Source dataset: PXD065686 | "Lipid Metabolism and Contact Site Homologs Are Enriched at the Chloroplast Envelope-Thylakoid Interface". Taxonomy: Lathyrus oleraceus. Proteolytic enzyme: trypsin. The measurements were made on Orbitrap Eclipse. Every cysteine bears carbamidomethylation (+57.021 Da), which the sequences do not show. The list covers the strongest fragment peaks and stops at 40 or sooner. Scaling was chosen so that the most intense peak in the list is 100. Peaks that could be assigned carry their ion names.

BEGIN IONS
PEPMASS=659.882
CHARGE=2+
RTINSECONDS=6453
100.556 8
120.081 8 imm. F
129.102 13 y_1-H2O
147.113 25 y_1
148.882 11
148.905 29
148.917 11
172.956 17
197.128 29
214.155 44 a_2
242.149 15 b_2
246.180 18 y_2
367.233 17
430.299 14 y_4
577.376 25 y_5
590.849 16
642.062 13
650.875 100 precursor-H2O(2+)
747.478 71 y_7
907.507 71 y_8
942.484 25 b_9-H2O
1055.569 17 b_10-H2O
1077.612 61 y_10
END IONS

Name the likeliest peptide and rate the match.
QLGLCGLFALVK (0.99)